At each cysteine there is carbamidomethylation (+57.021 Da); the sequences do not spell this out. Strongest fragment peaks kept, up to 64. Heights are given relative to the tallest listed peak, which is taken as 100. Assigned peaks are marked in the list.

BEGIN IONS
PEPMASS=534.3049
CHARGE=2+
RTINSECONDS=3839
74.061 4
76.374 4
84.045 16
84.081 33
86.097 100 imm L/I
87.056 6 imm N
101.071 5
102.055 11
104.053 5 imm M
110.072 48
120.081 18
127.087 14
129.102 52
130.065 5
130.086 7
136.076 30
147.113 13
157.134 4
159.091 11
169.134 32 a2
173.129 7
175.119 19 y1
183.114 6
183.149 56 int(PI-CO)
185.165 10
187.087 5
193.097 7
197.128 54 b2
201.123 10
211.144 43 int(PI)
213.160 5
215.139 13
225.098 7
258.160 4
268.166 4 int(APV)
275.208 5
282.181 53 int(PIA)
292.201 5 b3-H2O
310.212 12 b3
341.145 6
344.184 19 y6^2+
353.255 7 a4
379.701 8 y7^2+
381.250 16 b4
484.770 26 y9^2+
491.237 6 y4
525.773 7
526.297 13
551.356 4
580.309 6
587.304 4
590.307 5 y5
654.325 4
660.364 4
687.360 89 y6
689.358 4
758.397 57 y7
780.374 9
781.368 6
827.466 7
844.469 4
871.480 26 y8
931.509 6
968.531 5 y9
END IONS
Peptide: VPIAPVANMR
Probability: 0.99
Modified residues: none
Mass error: -0.5 ppm
Matched intensity: 60%
From protein: Class II aldolase/adducin N-terminal domain-containing protein (NEMVEDRAFT_v1g204900, A7S0I0)
Location: 206-215
Neutral mass: 1066.595 Da

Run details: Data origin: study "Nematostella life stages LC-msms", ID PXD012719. Sample species: Nematostella vectensis. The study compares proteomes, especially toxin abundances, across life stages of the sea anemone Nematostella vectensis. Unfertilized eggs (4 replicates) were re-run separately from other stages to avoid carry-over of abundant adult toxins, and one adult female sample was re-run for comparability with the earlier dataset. The peptides result from digestion with trypsin. Measured on Q Exactive (HCD).